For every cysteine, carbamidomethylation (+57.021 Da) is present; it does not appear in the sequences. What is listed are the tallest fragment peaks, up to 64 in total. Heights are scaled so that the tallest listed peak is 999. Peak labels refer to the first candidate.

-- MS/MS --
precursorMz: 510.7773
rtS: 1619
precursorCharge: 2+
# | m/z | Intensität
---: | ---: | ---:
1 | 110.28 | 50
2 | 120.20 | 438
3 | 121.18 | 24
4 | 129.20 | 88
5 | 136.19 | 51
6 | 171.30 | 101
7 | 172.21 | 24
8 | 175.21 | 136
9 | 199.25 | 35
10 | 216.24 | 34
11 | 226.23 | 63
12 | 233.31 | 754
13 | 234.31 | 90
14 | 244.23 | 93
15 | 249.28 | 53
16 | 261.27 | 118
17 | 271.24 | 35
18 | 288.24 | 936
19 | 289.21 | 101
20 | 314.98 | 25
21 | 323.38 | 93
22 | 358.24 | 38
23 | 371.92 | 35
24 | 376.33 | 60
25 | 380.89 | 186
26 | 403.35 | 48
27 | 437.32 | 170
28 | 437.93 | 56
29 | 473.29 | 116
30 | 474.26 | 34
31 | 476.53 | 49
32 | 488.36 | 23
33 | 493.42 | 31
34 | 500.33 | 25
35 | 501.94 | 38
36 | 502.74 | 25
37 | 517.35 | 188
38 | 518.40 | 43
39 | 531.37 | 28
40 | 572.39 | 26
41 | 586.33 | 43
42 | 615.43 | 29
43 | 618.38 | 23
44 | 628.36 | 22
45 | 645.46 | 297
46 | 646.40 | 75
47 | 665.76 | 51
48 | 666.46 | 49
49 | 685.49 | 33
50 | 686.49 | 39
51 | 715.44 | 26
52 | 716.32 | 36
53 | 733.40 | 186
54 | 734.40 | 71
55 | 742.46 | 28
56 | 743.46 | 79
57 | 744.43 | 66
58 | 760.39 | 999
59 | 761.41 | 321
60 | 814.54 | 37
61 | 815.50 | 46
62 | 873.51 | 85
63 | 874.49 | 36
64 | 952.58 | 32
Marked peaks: y1 at 175.21, a2 at 233.31, b2 at 261.27, y2-NH3 at 271.24, y2 at 288.24, y5 2+ at 323.38, b3-H2O at 358.24, b3 at 376.33, y6 2+ at 380.89, y3 at 403.35, y7 2+ at 437.32, y4-NH3 at 500.33, y4 at 517.35, y4 13C at 518.40, b5 at 618.38, y5-NH3 at 628.36, y5 at 645.46, y5 13C at 646.40, b6-H2O at 715.44, b6-NH3 at 716.32, b6 at 733.40, b6 13C at 734.40, y6-H2O at 742.46, y6-NH3 at 743.46, y6 at 760.39, y6 13C at 761.41, y7 at 873.51, y7 13C at 874.49
Peptide candidates: {"FIDKNDLR": 0.99}
PTMs: none | Molecular formula: C45H73N13O14 | Mass error: +0.1 ppm | Intensity explained: 70% | Bond coverage: 7 of 7 | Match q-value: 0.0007 | Species: Homo sapiens | Neutral mass: 1019.540 Da | Order taken from the database: none

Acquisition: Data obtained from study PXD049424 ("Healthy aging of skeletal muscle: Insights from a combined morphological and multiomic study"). Sample origin: Homo sapiens. The proteins were cleaved with trypsin. The instrument in this experiment was Orbitrap Fusion Lumos; ions were fragmented by HCD. Low-resolution MS/MS; allow 0.5 m/z on fragment masses.